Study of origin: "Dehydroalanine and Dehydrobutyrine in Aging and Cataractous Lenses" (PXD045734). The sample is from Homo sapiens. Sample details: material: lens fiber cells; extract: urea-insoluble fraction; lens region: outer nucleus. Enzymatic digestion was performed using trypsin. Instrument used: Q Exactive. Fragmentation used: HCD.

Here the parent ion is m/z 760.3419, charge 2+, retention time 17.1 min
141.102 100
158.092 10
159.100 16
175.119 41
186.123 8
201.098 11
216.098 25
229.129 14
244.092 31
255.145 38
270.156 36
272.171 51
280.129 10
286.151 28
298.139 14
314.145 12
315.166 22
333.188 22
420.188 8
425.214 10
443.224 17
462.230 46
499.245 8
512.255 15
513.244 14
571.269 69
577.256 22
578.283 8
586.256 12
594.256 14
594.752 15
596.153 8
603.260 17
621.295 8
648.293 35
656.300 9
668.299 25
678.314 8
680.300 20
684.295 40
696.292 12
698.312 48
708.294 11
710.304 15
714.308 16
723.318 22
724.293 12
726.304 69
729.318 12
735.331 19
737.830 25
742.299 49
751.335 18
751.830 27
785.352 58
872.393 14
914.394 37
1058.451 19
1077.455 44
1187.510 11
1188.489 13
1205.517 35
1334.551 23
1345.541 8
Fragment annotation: [(175.119, "y(1) +R"), (333.188, "y(3) +AS"), (462.230, "y(4) +E"), (577.256, "y(5) +D"), (648.293, "y(6) +A"), (785.352, "y(7) +H"), (914.394, "y(8) +E"), (1077.455, "y(9) +Y"), (1205.517, "y(10) +Q"), (603.260, "y(10)++"), (1334.551, "y(11) +E"), (186.123, "b(1) +[+57.0215]-K"), (315.166, "b(2) +E"), (443.224, "b(3) +Q"), (735.331, "b(5) +YE"), (872.393, "b(6) +H"), (1058.451, "b(8) +AD"), (594.256, "b(9)++ +E"), (158.092, "y(1)-NH3"), (1188.489, "y(10)-NH3"), (594.752, "y(10)-NH3++"), (298.139, "b(2)-NH3"), (425.214, "b(3)-H2O"), (751.335, "precursor-H2O++"), (751.830, "precursor-NH3++")]
Ranking:
1. [+57.0215]-KEQYEHADEASR (moderate)
2. K[+57.0215]EQYEHADEASR (very weak)
Positional isomers that this scan does not fully resolve.
From protein: Filensin (BFSP1, Q12934)